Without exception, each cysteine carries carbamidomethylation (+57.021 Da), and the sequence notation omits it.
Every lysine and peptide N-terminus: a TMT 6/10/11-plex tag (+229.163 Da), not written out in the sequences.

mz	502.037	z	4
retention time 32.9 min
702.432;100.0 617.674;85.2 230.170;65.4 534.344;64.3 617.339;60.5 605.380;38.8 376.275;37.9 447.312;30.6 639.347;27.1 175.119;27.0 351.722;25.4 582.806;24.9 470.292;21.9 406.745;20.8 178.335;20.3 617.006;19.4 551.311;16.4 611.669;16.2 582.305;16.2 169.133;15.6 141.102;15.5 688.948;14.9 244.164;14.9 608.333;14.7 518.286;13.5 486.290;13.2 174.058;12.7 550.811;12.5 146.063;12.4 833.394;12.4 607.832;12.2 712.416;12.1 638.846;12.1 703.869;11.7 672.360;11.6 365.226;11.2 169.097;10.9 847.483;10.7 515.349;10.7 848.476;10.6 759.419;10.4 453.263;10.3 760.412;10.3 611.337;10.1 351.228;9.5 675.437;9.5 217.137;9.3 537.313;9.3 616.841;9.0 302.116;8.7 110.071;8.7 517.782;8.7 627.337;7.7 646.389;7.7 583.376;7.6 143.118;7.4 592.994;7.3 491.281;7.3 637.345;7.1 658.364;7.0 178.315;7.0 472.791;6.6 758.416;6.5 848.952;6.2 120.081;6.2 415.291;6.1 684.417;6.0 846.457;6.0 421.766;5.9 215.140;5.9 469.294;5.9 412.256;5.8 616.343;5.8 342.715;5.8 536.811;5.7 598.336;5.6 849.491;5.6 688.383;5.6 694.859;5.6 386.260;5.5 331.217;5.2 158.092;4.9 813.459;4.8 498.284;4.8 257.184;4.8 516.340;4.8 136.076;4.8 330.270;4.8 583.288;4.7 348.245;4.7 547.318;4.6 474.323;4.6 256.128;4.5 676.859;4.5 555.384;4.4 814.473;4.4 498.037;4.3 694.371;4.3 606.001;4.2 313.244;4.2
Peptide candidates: {"TRLELEENQMKR": "99%"}
Chemical formula: C79[13C]8H151N23[15N]2O26S | Explained intensity: 23% | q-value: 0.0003 | Protein's organism: Homo sapiens | Measured neutral mass: 2004.119 Da | Residues whose order the peaks leave open: L3-E4, Q9-K11
Peak labels:
158.092 → y1-NH3
175.119 → y1
230.170 → tag ion
244.164 → b2++
331.217 → b1
365.226 → b4++
421.766 → b5++
453.263 → y5++
470.292 → b2-NH3
486.290 → b6++
515.349 → y2-NH3
517.782 → y6++
550.811 → b7++
551.311 → b7++ isotope
582.305 → y7++
583.376 → b3-NH3
607.832 → b8++
608.333 → b8++ isotope
638.846 → y8++
646.389 → y3-NH3
694.859 → y9-NH3++
712.416 → b4-NH3

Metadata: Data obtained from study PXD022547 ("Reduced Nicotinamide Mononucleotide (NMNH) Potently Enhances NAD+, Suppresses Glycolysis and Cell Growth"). Taxonomy: Homo sapiens. Conditions of this sample: material: cultured cells. Protease for the digest: trypsin. The spectra come from Orbitrap Fusion Lumos, and fragmentation was by HCD.